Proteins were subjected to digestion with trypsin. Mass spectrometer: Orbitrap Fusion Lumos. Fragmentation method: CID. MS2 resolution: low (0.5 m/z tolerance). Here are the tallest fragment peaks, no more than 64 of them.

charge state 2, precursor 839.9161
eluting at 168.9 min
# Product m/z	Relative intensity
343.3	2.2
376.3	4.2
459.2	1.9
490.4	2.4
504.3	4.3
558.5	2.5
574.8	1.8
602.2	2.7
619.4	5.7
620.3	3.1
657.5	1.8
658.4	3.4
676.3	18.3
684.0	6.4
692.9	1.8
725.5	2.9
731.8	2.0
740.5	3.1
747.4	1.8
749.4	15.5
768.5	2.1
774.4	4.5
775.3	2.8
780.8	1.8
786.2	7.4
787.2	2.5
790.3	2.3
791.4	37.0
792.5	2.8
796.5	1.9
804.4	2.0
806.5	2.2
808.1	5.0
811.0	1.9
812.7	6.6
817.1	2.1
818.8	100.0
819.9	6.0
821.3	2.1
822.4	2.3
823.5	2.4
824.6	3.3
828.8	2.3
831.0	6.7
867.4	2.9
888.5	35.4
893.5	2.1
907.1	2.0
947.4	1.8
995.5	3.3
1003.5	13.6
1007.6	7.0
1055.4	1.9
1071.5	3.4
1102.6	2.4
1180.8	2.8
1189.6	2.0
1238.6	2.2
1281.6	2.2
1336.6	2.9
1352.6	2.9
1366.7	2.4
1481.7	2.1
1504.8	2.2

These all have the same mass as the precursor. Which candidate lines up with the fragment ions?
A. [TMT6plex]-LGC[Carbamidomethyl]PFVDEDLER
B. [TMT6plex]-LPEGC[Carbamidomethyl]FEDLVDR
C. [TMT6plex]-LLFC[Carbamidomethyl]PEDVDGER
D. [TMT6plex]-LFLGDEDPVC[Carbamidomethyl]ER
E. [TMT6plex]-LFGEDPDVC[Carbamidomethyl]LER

Option E. The b and y ion matches total 5 for A, 6 for B, 5 for C, 6 for D and 10 for E.

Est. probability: 0.99
Interpreted peaks: 343.3 b1+; 490.4 b2+; 676.3 y5+ or b4+; 791.4 y6+ or b5+; 831.0 parent-H2O++; 888.5 y7+; 1003.5 y8+ or b7+; 1102.6 b8+; 1189.6 y10+; 1336.6 y11+; 1504.8 b11+